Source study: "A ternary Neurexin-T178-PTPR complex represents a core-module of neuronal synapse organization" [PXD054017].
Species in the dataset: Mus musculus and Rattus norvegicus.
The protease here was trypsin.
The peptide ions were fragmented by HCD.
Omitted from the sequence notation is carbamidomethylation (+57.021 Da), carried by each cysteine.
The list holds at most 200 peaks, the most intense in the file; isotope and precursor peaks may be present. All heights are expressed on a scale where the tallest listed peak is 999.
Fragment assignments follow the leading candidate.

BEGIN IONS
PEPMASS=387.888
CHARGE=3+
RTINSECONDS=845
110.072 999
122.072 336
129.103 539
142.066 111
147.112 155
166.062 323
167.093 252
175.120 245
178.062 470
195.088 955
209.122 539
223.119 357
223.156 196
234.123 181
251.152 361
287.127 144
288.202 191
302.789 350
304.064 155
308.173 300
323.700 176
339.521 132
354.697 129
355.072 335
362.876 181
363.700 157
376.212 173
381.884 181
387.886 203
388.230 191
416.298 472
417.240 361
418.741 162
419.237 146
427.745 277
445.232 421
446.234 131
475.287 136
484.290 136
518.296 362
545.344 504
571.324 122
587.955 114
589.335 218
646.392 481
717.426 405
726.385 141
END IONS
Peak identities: 147.112 [y1+ +K]; 416.298 [y3+ +IR]; 545.344 [y4+ +E]; 646.392 [y5+ +T]; 323.700 [y5++]; 717.426 [y6+ +A]; 427.745 [y7++ +H]; 484.290 [y8++ +I]; 195.088 [b2+ +GH]; 308.173 [b3+ +I]; 445.232 [b4+ +H]; 223.119 [b4++]; 129.103 [y1-H2O+]; 418.741 [y7-H2O++]; 419.237 [y7-NH3++]; 475.287 [y8-H2O++]; 167.093 [a2+]; 417.240 [a4+]; 381.884 [parent-H2O+++]; 387.886 [parent+++]; 223.156 [internal HI-CO]; 251.152 [internal HI]; 110.072 [immonium H]; 446.234 [b4+ isotope]
Leading candidate: GHIHATEIRK
Match probability: 0.99
PTMs: none; Matched intensity: 61%; Cleavages seen: 7 of 9; Precursor neutral mass: 1160.642 Da